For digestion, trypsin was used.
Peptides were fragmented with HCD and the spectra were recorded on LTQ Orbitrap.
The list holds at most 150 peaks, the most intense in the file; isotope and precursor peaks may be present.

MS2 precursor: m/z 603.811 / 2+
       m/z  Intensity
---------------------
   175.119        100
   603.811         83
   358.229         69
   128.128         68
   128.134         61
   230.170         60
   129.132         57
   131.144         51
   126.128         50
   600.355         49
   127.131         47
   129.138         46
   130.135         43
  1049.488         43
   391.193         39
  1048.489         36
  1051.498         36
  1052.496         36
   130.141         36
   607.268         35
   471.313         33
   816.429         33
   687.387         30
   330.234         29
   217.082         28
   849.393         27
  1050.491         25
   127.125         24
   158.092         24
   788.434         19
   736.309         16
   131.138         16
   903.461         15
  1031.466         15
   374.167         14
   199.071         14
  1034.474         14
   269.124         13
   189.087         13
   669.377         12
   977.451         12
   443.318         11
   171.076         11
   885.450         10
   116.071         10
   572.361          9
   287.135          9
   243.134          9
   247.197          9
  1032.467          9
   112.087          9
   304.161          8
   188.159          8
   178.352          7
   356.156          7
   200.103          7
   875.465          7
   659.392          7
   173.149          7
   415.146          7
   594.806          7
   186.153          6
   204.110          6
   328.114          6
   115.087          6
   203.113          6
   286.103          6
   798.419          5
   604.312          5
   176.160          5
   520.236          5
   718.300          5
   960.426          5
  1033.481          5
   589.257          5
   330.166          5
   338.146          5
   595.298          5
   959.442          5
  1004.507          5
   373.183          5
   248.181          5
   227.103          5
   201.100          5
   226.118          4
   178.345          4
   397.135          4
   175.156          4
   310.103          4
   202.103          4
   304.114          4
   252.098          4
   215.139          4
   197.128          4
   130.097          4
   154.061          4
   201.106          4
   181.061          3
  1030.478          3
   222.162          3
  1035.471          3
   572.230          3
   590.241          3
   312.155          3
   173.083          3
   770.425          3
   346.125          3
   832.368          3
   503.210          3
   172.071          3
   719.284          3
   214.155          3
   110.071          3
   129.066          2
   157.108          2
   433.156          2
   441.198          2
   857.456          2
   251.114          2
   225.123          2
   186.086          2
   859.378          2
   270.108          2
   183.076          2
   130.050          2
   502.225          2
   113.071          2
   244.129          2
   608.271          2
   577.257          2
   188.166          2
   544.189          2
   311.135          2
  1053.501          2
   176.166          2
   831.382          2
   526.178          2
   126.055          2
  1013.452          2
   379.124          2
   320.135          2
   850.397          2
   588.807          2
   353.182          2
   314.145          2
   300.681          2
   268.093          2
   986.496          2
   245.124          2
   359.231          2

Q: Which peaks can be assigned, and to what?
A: 175.12 y1+, 603.81 precursor++, 358.23 b1+, 128.13 reporter, 128.13 reporter, 230.17 whole tag, 129.13 reporter, 131.14 reporter, 126.13 reporter, 600.36 b3+, 127.13 reporter, 129.14 reporter, 130.14 reporter, 391.19 y3+, 130.14 reporter, 607.27 y5+, 471.31 b2+, 816.43 b5+, 687.39 b4+, 330.23 a1+, 217.08 ES internal, 849.39 y7+, 127.13 reporter, 158.09 y1-NH3+, 788.43 a5+, 736.31 y6+, 131.14 reporter, 903.46 b6+, 374.17 y3-NH3+, 199.07 ES-H2O internal, 189.09 ES-CO internal, 669.38 b4-H2O+, 443.32 a2+, 885.45 b6-H2O+, 572.36 a3+, 287.14 y2-NH3+, 243.13 IE internal, 112.09 R-NH3 immonium, 304.16 y2+, 875.47 a6+, 659.39 a4+, 594.81 precursor-H2O++, 328.11 ESE-H2O internal, 286.10 SES-H2O internal, 798.42 b5-H2O+, 604.31 precursor++ M+1, 520.24 y4+, 718.30 y6-H2O+, 589.26 y5-H2O+, 330.17 IES internal, 595.30 precursor-NH3++, 373.18 y3-H2O+, 304.11 SES internal, 215.14 IE-CO internal, 590.24 y5-NH3+, 312.16 IES-H2O internal, 346.13 ESE internal, 832.37 y7-NH3+, 503.21 y4-NH3+, 719.28 y6-NH3+, 157.11 y1-H2O+, 433.16 ESES internal, 225.12 IE-H2O internal, 502.23 y4-H2O+, 608.27 y5+ M+1, 831.38 y7-H2O+, 850.40 y7+ M+1, 359.23 b1+ M+1

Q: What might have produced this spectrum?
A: [TMT6plex]-QIESESER
Match confidence: 99%

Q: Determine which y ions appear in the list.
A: y1, y2, y3, y4, y5, y6 and y7.

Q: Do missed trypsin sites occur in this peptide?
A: The peptide contains none.

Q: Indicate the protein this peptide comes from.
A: Mitogen-activated protein kinase kinase kinase 7 (MAP3K7, O43318, Homo sapiens), residues 64 to 71 (other genes whose proteins hold it: 1).